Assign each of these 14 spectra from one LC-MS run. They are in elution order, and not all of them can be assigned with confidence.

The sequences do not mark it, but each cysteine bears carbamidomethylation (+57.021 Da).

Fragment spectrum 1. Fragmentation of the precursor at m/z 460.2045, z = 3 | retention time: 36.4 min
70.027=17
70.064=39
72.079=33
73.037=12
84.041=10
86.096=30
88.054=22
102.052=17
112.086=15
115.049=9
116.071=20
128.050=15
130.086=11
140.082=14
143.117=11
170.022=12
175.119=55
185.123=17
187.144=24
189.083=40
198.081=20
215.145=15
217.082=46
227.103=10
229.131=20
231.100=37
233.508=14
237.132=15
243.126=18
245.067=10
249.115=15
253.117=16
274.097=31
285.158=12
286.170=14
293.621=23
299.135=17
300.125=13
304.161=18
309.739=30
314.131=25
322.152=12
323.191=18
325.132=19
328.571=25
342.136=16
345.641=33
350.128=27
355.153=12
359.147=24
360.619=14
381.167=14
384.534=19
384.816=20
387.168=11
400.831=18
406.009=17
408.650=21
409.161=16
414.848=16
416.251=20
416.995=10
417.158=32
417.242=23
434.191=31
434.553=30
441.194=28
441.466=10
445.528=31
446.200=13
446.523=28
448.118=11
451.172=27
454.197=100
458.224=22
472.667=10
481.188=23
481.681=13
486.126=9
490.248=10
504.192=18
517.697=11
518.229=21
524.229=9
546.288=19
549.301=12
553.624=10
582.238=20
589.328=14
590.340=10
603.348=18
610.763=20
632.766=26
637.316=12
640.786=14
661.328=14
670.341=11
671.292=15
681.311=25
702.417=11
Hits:
  GGTEHVVDELER + a calcium ion in place of two protons (+37.947 Da) (site open) (0.30)
Annotation:
72.079 imm. V
86.096 imm. L/I
112.086 imm. R-NH3
115.049 b2
175.119 y1
304.161 y2
322.152 y5-H2O²⁺
417.158 b8²⁺
417.242 y3
441.194 y11³⁺
454.197 precursor-H2O³⁺
472.667 b9-H2O²⁺
481.681 b9²⁺
490.248 y8-NH3²⁺
546.288 y4
632.766 y10²⁺

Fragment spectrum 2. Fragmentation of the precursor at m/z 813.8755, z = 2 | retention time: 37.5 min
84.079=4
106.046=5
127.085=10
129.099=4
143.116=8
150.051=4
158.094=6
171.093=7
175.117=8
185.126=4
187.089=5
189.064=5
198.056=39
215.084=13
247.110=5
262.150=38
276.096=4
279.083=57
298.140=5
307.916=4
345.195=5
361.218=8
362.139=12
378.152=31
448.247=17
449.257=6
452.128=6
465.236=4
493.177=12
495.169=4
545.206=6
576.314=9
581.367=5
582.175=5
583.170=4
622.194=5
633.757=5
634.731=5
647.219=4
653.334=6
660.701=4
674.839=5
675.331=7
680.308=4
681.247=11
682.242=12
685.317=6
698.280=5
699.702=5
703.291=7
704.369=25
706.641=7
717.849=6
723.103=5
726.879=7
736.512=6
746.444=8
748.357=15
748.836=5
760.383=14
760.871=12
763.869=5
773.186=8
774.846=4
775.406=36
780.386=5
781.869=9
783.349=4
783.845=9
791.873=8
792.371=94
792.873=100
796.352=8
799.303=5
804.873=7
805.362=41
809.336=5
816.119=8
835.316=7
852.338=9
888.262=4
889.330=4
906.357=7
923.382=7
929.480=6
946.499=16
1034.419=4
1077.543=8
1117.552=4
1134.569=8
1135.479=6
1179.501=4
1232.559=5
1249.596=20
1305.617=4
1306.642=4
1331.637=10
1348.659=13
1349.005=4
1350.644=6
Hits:
  MM(+15.99)VDGMK(+43.01)AQQSVSR (0.65)
  M(+15.99)MVDGMK(+43.01)AQQSVSR (0.20)
The peaks do not settle the modification site.
Organism: Haloferax mediterranei
Annotation (top candidate):
158.094 y1-NH3
175.117 y1
215.084 b2-CH4SO
247.110 M(+15.99)V internal
262.150 y2
279.083 b2
361.218 y3
362.139 M(+15.99)VD internal
378.152 b3
448.247 y4
465.236 y8-NH3²⁺
493.177 b4
576.314 y5
633.757 b11²⁺
674.839 y12²⁺
681.247 b6
704.369 y6
748.357 y13²⁺
775.406 y7
781.869 precursor-CH4SO²⁺
804.873 precursor-H2O²⁺
805.362 precursor-NH3²⁺
835.316 b7-NH3
852.338 b7
906.357 b8-NH3
923.382 b8
929.480 y8-NH3
946.499 y8
1034.419 b9-NH3
1077.543 y9
1117.552 y10-NH3
1134.569 y10
1179.501 b10
1232.559 y11-NH3
1249.596 y11
1331.637 y12-NH3
1348.659 y12

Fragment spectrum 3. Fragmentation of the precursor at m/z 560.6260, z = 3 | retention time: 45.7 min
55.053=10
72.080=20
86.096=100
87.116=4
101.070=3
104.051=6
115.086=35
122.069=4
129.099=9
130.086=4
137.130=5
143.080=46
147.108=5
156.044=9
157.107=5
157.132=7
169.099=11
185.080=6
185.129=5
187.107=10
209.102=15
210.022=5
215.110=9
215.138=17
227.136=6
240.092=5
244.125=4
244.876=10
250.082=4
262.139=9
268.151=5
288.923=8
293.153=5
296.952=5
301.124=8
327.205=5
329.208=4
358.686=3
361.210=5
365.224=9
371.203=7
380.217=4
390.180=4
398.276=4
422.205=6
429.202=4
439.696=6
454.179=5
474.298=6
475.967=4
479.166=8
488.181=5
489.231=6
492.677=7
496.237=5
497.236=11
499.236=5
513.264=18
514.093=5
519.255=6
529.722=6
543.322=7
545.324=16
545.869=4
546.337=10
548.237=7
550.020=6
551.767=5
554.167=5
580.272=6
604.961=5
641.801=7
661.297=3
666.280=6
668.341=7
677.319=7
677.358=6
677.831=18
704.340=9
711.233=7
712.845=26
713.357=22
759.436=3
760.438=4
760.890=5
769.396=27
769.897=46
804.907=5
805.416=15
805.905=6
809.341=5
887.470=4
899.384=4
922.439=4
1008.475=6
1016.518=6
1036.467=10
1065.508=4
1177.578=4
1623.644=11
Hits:
  AAIAAHEEGADVAIVS(+27.99)K (0.90)
Elemental formula: C72H118N20O26
Organism: Haloferax mediterranei
Annotation:
72.080 imm. V
86.096 imm. L/I
115.086 a2
130.086 y1-NH3
143.080 b2
244.125 y2-H2O
262.139 y2
268.151 b6²⁺
327.205 b4
361.210 y3
380.217 y7²⁺
474.298 y4
513.264 y15³⁺
545.324 y5
668.341 y13-H2O²⁺
704.340 y14-NH3²⁺
712.845 y14²⁺
759.436 y7
760.890 y15-NH3²⁺
769.396 y15²⁺
769.897 y15²⁺ 13C
804.907 y16²⁺
887.470 y9
1008.475 a11
1016.518 y10
1036.467 b11

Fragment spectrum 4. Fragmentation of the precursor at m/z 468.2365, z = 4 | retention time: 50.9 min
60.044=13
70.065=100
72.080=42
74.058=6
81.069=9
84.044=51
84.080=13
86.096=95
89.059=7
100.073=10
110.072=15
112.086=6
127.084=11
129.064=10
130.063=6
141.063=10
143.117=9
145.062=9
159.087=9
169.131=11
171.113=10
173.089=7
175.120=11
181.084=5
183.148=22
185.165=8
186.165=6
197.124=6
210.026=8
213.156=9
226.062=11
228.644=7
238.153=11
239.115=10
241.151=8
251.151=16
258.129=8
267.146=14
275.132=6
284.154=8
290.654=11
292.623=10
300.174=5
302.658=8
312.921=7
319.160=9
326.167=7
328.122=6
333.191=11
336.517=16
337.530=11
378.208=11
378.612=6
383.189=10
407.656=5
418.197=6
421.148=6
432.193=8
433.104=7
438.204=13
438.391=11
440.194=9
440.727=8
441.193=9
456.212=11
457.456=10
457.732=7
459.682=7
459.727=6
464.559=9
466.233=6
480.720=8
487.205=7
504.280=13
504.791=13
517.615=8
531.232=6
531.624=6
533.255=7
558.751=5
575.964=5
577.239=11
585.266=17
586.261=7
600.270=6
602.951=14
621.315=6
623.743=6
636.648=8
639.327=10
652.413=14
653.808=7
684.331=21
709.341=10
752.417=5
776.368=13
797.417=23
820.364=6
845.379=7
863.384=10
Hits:
  (+26.02)-TLHPEDGSPIIVEHGDK (0.80)
Annotation:
60.044 imm. S
70.065 imm. P
72.080 imm. V
74.058 y1²⁺
84.044 imm. E-H2O
84.080 imm. K-NH3
86.096 imm. L/I
110.072 imm. H
213.156 a2
241.151 b2
302.658 b5²⁺
319.160 y3
336.517 y9³⁺
378.208 b3
432.193 b8²⁺
438.204 y4-H2O
456.212 y4
480.720 b9²⁺
504.280 y9²⁺
585.266 y5
684.331 y6
776.368 b7
797.417 y7
845.379 b8-H2O
863.384 b8

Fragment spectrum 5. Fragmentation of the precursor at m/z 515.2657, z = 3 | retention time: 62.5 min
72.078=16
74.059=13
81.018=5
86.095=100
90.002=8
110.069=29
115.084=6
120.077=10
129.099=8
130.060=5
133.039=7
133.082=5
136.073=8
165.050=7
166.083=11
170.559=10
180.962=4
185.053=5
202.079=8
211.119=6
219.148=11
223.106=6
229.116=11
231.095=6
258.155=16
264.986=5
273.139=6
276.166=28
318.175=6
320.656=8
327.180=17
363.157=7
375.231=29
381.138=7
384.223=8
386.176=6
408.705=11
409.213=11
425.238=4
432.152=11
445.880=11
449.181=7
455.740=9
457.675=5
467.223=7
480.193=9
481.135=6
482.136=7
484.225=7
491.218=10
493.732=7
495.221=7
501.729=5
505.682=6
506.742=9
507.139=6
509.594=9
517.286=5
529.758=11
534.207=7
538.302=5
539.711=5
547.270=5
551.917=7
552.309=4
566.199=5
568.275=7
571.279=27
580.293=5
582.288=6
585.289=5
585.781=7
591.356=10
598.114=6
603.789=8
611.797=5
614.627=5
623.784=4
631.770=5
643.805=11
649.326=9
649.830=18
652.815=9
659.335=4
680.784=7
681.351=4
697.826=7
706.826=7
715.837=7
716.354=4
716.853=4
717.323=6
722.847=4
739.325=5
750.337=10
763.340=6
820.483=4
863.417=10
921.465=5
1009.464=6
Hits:
  LDTHLTLD(-18.01)DYVTR (0.45)
  LDTHLTLDD(-18.01)YVTR (0.40)
The peaks do not settle the modification site.
Organism: Haloferax mediterranei
Annotation (top candidate):
72.078 imm. V
74.059 imm. T
86.095 imm. L/I
110.069 imm. H
136.073 imm. Y
229.116 b2
258.155 y2-H2O
276.166 y2
375.231 y3
425.238 LTLD(-18.01) internal
467.223 b4
509.594 precursor-NH3³⁺
538.302 y4
552.309 a5
580.293 b5
649.326 y11-H2O²⁺
649.830 y11-NH3²⁺
681.351 b6
706.826 y12-H2O²⁺
715.837 y12²⁺
750.337 y6
863.417 y7

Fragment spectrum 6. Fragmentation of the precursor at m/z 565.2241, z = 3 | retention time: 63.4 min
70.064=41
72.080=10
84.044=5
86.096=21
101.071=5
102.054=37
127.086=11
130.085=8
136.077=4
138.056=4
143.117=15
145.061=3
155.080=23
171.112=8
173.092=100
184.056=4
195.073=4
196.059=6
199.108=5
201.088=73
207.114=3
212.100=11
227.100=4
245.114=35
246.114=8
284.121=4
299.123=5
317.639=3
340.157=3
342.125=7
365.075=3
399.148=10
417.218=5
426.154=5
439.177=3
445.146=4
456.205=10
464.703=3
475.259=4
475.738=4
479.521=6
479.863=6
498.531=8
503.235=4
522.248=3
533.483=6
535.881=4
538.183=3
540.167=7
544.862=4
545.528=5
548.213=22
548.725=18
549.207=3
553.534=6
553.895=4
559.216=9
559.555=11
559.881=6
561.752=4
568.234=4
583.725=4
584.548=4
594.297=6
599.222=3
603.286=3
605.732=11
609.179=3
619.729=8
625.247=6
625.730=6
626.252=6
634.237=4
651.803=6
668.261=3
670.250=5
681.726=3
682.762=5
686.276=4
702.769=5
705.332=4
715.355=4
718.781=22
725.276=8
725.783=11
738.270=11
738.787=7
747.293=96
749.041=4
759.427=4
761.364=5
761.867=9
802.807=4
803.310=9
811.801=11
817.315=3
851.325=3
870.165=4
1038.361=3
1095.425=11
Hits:
  AEGPEDPEIFDPNPE and a calcium ion in place of two protons (+37.947 Da), position not fixed by the fragments (0.40)
Annotation:
70.064 imm. P
84.044 imm. E-H2O
86.096 imm. L/I
102.054 imm. E
173.092 a2
201.088 b2
227.100 y2-H2O
245.114 y2
284.121 EGP internal
342.125 y3-NH3
365.075 D(+37.95)PN internal
399.148 GPED internal
439.177 y4-NH3
456.205 y4
479.521 y12³⁺
559.216 precursor-H2O³⁺
559.555 precursor-NH3³⁺
599.222 b6
609.179 y5
851.325 y7-H2O
1095.425 y9

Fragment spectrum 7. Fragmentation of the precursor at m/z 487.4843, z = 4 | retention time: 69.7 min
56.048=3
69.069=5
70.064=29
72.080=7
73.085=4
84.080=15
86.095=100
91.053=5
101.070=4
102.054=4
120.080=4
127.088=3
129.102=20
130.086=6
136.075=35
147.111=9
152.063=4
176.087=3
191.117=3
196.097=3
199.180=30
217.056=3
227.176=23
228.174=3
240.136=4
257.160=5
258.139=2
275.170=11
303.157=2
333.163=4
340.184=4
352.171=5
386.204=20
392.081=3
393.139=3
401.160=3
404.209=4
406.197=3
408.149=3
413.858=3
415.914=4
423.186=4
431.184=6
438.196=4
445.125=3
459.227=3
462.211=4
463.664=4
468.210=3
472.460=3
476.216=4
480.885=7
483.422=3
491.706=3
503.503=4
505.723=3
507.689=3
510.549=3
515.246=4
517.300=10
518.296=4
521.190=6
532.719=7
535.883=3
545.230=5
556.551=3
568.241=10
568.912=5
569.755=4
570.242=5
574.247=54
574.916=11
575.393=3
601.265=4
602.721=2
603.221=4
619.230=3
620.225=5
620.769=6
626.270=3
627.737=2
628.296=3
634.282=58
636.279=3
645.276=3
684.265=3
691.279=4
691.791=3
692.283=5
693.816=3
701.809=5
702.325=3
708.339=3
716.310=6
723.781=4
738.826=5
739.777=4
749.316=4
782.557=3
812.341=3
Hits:
  LLPELYENQEYIEQK with a potassium ion in place of a proton (+37.956 Da) (unlocalised) (0.90)
Organism: Haloferax mediterranei
Annotation:
70.064 imm. P
84.080 imm. K-NH3
86.095 imm. L/I
101.070 imm. Q
102.054 imm. E
129.102 y1-H2O
130.086 y1-NH3
136.075 imm. Y
147.111 y1
199.180 a2
227.176 b2
257.160 y2-H2O
258.139 y2-NH3
275.170 y2
340.184 LPE internal
386.204 y3-H2O
404.209 y3
517.300 y4
545.230 y8²⁺
691.279 y10²⁺
738.826 y11-H2O²⁺
812.341 y12²⁺

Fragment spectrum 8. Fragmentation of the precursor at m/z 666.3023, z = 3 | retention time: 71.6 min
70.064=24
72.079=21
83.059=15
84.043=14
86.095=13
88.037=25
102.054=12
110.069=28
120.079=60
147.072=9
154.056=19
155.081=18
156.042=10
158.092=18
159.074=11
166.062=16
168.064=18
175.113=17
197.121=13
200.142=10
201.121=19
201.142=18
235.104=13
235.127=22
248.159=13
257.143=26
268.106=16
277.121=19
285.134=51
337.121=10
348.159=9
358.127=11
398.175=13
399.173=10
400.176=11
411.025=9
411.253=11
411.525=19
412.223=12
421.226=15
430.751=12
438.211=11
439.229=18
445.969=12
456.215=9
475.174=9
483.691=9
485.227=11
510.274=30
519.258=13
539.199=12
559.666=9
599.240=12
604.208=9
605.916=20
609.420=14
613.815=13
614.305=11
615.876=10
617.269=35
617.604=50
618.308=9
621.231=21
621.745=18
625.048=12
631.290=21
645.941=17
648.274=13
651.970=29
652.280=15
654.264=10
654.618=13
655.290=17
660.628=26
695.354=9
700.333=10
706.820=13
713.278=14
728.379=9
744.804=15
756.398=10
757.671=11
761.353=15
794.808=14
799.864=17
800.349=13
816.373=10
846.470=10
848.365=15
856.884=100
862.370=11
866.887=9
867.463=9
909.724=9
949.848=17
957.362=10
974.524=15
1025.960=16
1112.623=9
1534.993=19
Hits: no reliable match

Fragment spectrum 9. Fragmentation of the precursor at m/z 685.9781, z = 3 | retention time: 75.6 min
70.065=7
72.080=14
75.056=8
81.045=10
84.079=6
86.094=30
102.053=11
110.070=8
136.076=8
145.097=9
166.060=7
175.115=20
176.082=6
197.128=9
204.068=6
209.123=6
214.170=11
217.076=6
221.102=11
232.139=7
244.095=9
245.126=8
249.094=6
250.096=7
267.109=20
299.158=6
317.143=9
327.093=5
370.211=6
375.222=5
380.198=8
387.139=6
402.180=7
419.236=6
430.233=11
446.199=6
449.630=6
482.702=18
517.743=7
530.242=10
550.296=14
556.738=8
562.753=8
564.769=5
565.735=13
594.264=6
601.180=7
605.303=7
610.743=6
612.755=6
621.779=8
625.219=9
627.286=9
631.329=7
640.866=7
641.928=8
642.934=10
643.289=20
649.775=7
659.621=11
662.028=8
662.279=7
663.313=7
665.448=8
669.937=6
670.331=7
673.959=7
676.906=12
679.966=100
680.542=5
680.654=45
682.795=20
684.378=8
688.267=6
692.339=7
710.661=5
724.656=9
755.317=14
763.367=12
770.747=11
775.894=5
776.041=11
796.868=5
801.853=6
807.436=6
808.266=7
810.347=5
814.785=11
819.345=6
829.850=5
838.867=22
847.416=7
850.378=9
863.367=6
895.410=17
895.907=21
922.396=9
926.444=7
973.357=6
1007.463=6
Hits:
  EHIGLAEGLGDYASGEMLR + a calcium ion in place of two protons (+37.947 Da) (site open) (0.90)
Organism: Haloferax mediterranei
Annotation:
86.094 imm. L/I
110.070 imm. H
136.076 imm. Y
249.094 b2-H2O
267.109 b2
380.198 b3
419.236 y3
550.296 b5
556.738 b11-H2O²⁺
565.735 b11²⁺
605.303 y5
679.966 precursor-H2O³⁺
682.795 b13²⁺
692.339 y6
763.367 y7
801.853 y15-NH3²⁺
810.347 y15²⁺
819.345 b16²⁺
829.850 y16-H2O²⁺
838.867 y16²⁺
895.410 y17²⁺
895.907 y17²⁺ 13C
926.444 y8

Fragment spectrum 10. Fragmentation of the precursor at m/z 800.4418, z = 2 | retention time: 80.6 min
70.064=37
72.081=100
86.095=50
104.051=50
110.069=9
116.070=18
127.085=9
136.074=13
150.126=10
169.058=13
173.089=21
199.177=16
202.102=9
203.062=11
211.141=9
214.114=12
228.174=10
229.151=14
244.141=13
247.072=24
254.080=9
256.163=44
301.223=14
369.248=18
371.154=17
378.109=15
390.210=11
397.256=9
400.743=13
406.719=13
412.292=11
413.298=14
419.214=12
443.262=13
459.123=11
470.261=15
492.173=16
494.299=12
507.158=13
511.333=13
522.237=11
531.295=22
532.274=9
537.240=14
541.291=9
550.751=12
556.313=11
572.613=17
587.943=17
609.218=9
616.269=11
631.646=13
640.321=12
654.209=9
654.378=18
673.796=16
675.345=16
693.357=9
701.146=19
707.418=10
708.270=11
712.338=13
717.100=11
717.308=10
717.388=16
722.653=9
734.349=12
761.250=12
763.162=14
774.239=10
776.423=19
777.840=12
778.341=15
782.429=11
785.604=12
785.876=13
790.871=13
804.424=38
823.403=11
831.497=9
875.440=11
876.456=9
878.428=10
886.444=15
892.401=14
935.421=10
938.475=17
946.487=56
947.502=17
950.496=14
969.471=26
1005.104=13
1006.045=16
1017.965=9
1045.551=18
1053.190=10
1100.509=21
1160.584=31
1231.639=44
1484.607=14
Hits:
  AALIADVAASS(+27.99)VLQSR (0.45)
  AALIADVAASSVLQS(+27.99)R (0.30)
The peaks do not settle the modification site.
Annotation (top candidate):
72.081 imm. V
86.095 imm. L/I
228.174 a3
244.141 y2-H2O
256.163 b3
369.248 b4
390.210 y3
654.378 b7
707.418 b8-H2O
717.388 y6
804.424 y7
946.487 y9
1045.551 y10
1160.584 y11
1231.639 y12

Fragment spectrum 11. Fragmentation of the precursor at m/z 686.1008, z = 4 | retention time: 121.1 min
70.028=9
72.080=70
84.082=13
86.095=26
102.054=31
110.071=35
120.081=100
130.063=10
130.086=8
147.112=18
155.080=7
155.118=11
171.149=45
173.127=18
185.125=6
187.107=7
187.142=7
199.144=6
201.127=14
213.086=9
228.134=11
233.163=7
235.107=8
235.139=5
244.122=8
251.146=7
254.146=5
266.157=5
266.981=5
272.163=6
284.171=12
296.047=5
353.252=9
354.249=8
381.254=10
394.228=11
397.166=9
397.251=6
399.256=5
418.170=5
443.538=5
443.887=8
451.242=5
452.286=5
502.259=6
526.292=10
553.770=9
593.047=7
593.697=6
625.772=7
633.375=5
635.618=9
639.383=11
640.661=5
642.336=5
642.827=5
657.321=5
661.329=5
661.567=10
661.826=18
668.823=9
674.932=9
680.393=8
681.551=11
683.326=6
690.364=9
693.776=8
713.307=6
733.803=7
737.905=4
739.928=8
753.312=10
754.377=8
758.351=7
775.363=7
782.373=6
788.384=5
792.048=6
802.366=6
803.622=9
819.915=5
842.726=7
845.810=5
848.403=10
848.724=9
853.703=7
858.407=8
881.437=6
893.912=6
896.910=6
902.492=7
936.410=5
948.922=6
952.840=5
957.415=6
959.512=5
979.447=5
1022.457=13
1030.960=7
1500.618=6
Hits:
  VVSLADIFE(-18.01)HVEGEEFGDFIELHK (0.45)
  VVSLAD(-18.01)IFEHVEGEEFGDFIELHK (0.10)
  VVSLADIFEHVE(-18.01)GEEFGDFIELHK (0.10)
  VVSLADIFEHVEGE(-18.01)EFGDFIELHK (0.05)
The peaks do not settle the modification site.
Annotation (top candidate):
72.080 imm. V
86.095 imm. L/I
102.054 imm. E
110.071 imm. H
120.081 imm. F
130.086 y1-NH3
147.112 y1
171.149 a2
187.107 VS internal
199.144 b2
284.171 y2
381.254 b4-H2O
397.251 y3
399.256 b4
451.242 y7²⁺
452.286 b5-H2O
526.292 y4
639.383 y5
680.393 b7-H2O
754.377 b14²⁺
775.363 y13²⁺
848.403 y22³⁺
881.437 y23³⁺
1022.457 y17²⁺

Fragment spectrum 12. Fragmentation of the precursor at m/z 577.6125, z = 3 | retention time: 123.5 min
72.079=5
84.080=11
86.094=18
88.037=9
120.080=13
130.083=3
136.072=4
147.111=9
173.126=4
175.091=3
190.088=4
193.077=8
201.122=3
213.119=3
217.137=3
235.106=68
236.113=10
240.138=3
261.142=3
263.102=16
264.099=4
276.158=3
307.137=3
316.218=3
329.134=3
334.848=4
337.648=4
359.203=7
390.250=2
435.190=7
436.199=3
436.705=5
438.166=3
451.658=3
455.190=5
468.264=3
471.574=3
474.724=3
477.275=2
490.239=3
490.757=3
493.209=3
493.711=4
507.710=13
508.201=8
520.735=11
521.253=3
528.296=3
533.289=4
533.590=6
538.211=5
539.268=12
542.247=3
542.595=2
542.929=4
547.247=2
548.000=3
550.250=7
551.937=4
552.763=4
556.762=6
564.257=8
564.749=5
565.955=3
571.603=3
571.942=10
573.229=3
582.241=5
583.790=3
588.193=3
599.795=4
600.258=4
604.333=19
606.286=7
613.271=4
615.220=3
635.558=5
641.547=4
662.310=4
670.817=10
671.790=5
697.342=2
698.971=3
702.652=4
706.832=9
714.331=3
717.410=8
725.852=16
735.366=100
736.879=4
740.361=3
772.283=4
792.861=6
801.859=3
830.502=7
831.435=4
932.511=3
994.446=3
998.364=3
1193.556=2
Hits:
  DFGSLVDELLAGSIEK + a calcium ion in place of two protons (+37.947 Da) (site open) (0.90)
Organism: Haloferax mediterranei
Annotation:
72.079 imm. V
84.080 imm. K-NH3
86.094 imm. L/I
120.080 imm. F
147.111 y1
235.106 a2
263.102 b2
276.158 y2
533.289 y5
539.268 y15³⁺
556.762 y10²⁺
571.603 precursor-H2O³⁺
571.942 precursor-NH3³⁺
604.333 y6
606.286 y11²⁺
697.342 y13-H2O²⁺
717.410 y7
725.852 y14-H2O²⁺
772.283 b7
830.502 y8
1193.556 y11-H2O

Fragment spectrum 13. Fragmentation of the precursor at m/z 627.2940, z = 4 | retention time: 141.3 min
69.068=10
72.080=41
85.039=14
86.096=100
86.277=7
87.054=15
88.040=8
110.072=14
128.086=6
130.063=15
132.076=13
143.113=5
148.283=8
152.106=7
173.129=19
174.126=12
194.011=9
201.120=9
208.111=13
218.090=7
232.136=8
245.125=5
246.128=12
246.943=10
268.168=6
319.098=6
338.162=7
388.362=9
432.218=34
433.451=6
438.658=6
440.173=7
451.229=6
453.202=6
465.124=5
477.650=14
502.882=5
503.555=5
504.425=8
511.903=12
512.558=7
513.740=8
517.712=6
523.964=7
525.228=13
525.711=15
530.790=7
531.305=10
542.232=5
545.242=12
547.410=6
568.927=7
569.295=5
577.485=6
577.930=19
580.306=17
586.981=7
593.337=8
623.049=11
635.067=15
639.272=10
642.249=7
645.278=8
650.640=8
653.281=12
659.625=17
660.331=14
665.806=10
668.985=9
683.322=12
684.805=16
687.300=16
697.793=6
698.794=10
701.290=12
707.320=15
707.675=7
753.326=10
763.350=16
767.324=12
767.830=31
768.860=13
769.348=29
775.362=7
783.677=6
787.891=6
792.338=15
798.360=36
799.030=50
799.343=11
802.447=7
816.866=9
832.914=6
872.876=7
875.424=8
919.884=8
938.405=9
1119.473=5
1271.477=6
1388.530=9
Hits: no peptide assigned

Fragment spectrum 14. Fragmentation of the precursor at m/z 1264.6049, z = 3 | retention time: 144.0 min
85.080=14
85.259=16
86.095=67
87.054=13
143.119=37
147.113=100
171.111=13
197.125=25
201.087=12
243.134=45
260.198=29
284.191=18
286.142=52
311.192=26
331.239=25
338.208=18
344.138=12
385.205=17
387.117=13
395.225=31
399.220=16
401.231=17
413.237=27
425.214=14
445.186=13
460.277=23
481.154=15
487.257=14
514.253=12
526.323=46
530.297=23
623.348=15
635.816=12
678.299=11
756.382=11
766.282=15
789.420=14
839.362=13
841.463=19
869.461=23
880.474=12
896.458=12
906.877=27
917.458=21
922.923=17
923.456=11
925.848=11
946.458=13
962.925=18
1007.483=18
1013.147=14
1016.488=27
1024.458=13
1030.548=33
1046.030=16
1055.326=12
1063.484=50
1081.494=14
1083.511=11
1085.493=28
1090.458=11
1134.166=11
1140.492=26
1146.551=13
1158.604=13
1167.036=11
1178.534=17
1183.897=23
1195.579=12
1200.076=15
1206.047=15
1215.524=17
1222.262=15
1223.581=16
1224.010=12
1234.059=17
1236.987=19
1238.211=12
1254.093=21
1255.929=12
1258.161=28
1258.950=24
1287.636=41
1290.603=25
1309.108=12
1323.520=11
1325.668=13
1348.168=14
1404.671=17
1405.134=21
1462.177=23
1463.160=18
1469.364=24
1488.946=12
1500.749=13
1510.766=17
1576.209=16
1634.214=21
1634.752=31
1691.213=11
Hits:
  ELLGLDDIDDILGQIDEAAEMNVEQLEQEAEAIK with a sodium ion in place of a proton (+21.982 Da); the site is not settled (0.90)
Organism: Haloferax mediterranei
Annotation:
86.095 imm. L/I
87.054 imm. N
147.113 y1
243.134 b2
260.198 y2
286.142 GLD internal
331.239 y3
338.208 b3-H2O
395.225 b4-H2O
413.237 b4
460.277 y4
526.323 b5
623.348 b6-H2O
635.816 y11-NH3²⁺
756.382 b7
841.463 a8
869.461 b8
917.458 y8
1007.483 y18-H2O²⁺
1016.488 y18²⁺
1030.548 y9
1081.494 b10-H2O
1158.604 y10
1183.897 y32³⁺
1234.059 y22²⁺
1258.950 precursor-NH3³⁺
1287.636 y11
1290.603 y23²⁺
1325.668 b12
1404.671 y25²⁺
1462.177 y26²⁺
1500.749 y13
1510.766 b14
1576.209 y28²⁺

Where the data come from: The sample derives from Haloferax mediterranei ATCC 33500. Recorded for this sample: strain: R-4 (ATCC 33500); material: membrane fraction (detergent micelles); genotype: wild type; treatment: anaerobic with 50 mM nitrate (denitrifying); time: 6 days anaerobic incubation; medium: 20% salt water with 0.5% yeast extract; extract: Triton X-100 solubilised membrane proteins; method: reversed-phase peptide LC, positive ESI QTOF, Auto MS/MS. The peptides come from proteins digested with trypsin. Fragmentation technique: CID.